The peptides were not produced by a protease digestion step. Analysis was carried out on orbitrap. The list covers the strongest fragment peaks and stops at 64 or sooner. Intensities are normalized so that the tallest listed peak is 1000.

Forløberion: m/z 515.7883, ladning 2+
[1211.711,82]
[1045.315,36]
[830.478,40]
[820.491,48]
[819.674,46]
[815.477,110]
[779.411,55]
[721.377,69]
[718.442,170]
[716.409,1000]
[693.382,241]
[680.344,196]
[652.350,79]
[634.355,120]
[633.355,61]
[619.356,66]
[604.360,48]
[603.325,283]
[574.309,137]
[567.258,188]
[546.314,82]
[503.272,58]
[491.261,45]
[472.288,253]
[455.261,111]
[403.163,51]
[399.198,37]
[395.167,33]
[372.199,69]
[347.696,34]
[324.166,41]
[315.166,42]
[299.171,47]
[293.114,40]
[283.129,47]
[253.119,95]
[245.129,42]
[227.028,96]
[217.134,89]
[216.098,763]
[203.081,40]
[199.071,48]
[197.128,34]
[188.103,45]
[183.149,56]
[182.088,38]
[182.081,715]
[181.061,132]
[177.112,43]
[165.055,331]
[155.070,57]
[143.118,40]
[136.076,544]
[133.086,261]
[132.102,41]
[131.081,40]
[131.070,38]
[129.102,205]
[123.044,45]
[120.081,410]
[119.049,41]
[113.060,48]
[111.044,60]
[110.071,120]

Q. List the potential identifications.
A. SQVPFPSRL (0.99)

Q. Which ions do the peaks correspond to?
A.
120.081,F immonium
132.102,y1+
188.103,a2+
199.071,b2-NH3+
216.098,b2+
315.166,b3+
455.261,y4-NH3+
472.288,y4+
619.356,y5+
716.409,y6+
815.477,y7+